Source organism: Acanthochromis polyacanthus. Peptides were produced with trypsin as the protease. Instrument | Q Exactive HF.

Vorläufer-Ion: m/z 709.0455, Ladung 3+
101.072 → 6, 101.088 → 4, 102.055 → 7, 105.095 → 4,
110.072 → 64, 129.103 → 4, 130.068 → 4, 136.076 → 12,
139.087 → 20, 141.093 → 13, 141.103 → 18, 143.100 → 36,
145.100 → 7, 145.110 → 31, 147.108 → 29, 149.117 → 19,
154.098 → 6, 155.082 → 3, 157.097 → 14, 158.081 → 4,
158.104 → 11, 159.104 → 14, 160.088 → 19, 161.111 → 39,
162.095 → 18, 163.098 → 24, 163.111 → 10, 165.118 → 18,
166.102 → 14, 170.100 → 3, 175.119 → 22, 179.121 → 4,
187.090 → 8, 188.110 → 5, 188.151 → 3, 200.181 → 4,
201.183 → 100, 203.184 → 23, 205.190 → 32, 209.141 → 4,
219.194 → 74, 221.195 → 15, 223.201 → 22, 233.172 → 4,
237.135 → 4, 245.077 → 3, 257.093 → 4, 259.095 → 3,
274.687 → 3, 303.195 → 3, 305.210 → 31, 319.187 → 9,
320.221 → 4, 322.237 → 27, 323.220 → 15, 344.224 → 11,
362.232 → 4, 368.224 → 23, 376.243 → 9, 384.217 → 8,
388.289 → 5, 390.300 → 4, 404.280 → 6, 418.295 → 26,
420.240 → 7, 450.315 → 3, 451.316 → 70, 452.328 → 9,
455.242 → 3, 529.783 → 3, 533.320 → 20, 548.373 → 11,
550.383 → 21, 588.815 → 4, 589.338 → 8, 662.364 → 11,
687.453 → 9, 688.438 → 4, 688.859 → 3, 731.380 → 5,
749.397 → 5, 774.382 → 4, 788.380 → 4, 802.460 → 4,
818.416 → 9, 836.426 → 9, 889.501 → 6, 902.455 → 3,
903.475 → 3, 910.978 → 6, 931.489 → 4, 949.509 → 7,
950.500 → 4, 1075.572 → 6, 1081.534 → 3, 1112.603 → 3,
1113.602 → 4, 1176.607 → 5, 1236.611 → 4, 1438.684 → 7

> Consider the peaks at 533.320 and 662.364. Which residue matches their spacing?
With a residue mass of 129.043, glutamate (E) matches the gap of 129.044.

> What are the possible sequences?
[+304.2054]-IDESSLTGESDHVK[+304.2054] (prob. 0.99)

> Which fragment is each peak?
451.316: y1
110.072: imm(H)
305.210: tag ion
418.295: b1
550.383: y2
533.320: b2
344.224: y3++
662.364: b3
836.426: b5
687.453: y3
818.416: b5-H2O
102.055: imm(E)
949.509: b6
1438.684: b11
889.501: y5
1075.572: y7
1176.607: y8
749.397: b4
731.380: b4-H2O
390.300: a1
588.815: y8++
1236.611: b9
802.460: y4
788.380: b12++
931.489: b6-H2O
688.859: y10++